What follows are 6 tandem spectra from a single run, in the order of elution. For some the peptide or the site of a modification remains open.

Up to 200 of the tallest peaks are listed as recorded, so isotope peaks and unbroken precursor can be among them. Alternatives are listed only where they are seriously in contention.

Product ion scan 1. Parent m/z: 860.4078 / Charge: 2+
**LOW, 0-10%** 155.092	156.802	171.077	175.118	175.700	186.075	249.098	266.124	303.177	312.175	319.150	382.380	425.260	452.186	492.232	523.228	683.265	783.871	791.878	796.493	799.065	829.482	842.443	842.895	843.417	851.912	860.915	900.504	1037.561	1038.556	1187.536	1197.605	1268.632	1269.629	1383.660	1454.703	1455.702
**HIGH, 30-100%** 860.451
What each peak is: 175.118 -> y1 | 312.175 -> y2 | 425.260 -> y3 | 829.482 -> y6 | 900.504 -> y7 | 1037.561 -> y8 | 1197.605 -> y9 | 1268.632 -> y10 | 1383.660 -> y11 | 1454.703 -> y12 | 791.878 -> y13 2+ | 266.124 -> b2 | 452.186 -> b4 | 523.228 -> b5 | 683.265 -> b6 | 249.098 -> b2-NH3 | 319.150 -> b3-H2O | 851.912 -> prec-NH3 2+ | 1038.556 -> y8 isotope | 1269.629 -> y10 isotope | 1455.702 -> y12 isotope
Proposed peptide: HQADAC[Carbamidomethyl]HAYQIIHR, probability 0.99
Mods: carbamidomethylation on C6 | Theoretical neutral mass: 1718.8060 Da | Error: -2.9 ppm | Intensity explained: 23% | Bonds covered: 11 of 13 | Source protein: Legumain (LGMN, Q99538) | Species: Homo sapiens

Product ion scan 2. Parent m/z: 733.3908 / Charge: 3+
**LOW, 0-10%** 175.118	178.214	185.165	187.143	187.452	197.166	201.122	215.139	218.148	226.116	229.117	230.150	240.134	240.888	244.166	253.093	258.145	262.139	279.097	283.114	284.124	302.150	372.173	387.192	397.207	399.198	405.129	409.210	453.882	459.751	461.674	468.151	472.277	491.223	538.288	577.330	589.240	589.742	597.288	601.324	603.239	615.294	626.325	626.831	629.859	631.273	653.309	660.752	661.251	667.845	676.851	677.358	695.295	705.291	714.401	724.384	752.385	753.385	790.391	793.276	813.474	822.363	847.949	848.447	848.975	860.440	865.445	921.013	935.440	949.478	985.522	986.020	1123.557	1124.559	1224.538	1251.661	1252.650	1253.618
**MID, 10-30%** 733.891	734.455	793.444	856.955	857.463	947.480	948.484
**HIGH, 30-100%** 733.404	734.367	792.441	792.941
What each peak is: 175.118 -> y1 | 601.324 -> y5 | 629.859 -> y11 2+ | 792.441 -> y14 2+ | 856.955 -> y15 2+ | 921.013 -> y16 2+ | 985.522 -> y17 2+ | 229.117 -> b2 | 615.294 -> b5 | 847.949 -> b15 2+ | 597.288 -> b5-H2O | 201.122 -> a2 | 792.941 -> y14 2+ isotope | 793.444 -> y14 2+ 2nd isotope | 848.447 -> b15 2+ isotope | 857.463 -> y15 2+ isotope | 986.020 -> y17 2+ isotope
Proposed peptide: VEEKEPEVTISSIRPISER, probability 0.90
Mods: none | Theoretical neutral mass: 2197.1590 Da | Error: -3.8 ppm | Intensity explained: 28% | Bonds covered: 8 of 18 | Source protein: ADP-ribosylation factor GTPase-activating protein 2 (ARFGAP2, Q8N6H7) | Species: Homo sapiens

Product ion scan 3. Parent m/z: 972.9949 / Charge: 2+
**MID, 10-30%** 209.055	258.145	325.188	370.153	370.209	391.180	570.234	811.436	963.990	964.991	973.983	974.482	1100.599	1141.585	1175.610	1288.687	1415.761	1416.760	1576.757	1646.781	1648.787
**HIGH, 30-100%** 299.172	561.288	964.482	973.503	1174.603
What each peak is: 391.180 -> y3 | 561.288 -> y5 | 811.436 -> y7 | 1174.603 -> y10 | 1415.761 -> y13 | 299.172 -> b3 | 370.209 -> b4 | 258.145 -> y2-H2O | 570.234 -> b6-NH3 | 963.990 -> prec-H2O 2+ | 964.482 -> prec-NH3 2+ | 964.991 -> prec-NH3 2+ isotope | 1175.610 -> y10 isotope | 1416.760 -> y13 isotope
Proposed peptide: QGLAC[Carbamidomethyl]GALSLYHIAVDEK, probability 0.90
Mods: carbamidomethylation on C5 | Theoretical neutral mass: 1943.9775 Da | Error: -1.2 ppm | Intensity explained: 54% | Bonds covered: 7 of 17 | Source protein: WD repeat-containing protein 81 (WDR81, Q562E7) | Species: Homo sapiens

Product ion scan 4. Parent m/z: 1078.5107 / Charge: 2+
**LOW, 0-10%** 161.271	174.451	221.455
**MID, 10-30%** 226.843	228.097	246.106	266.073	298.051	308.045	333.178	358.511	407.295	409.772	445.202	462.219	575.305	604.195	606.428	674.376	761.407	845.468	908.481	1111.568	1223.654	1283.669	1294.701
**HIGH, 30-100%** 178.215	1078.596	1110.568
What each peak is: 333.178 -> y3 | 462.219 -> y4 | 575.305 -> y5 | 674.376 -> y6 | 761.407 -> y7 | 908.481 -> y8 | 1110.568 -> y10 | 1223.654 -> y11 | 1294.701 -> y12 | 246.106 -> b3 | 445.202 -> y4-NH3 | 228.097 -> b3-H2O | 1111.568 -> y10 isotope
Proposed peptide: SASLDNGGC[Carbamidomethyl]ALTTFSVLEGEK, probability 0.99
Mods: carbamidomethylation on C9 | Theoretical neutral mass: 2155.0103 Da | Error: -1.6 ppm | Intensity explained: 43% | Bonds covered: 10 of 20 | Source protein: Sterol O-acyltransferase 1 (SOAT1, P35610) | Species: Homo sapiens

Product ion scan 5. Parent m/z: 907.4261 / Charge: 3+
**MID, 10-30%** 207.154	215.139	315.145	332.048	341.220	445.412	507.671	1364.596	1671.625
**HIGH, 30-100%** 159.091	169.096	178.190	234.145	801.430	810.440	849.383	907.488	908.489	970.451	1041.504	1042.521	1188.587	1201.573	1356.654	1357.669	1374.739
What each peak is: 234.145 -> y2 | 810.440 -> y8 | 970.451 -> y9 | 1041.504 -> y10 | 1188.587 -> y11 | 1356.654 -> y13 | 315.145 -> b2 | 849.383 -> b6 | 1201.573 -> b10 | 1364.596 -> b11 | 215.139 -> y4-NH3 2+ | 169.096 -> int(PA) | 159.091 -> immonium W | 1357.669 -> y13 isotope
Proposed peptide: WQELEYPSPAYPAFAC[Carbamidomethyl]GSGYVISK, probability 0.90
Mods: carbamidomethylation on C16 | Theoretical neutral mass: 2719.2628 Da | Error: -2.3 ppm | Intensity explained: 59% | Bonds covered: 9 of 23 | Source protein: UDP-GalNAc:beta-1,3-N-acetylgalactosaminyltransferase 2 (B3GALNT2, Q8NCR0) | Species: Homo sapiens

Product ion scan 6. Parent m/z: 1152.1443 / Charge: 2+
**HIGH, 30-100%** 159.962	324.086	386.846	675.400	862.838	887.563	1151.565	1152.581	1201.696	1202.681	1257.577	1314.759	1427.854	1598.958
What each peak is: 675.400 -> y6 | 887.563 -> y8 | 1201.696 -> y11 | 1314.759 -> y12 | 1427.854 -> y13
Proposed peptide: EVGYSGLGLLLNEALVNTSLIK, probability 0.60 / another sequence or form, probability 0.40

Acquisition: The sample under study is from Homo sapiens. Sample details: material: retinal pigment epithelium, organelle-enriched fraction; clinical group: early AMD (Minnesota Grading System stage 2). Enzyme used for proteolysis: trypsin. Tandem mass spectra were obtained on Orbitrap Fusion Lumos.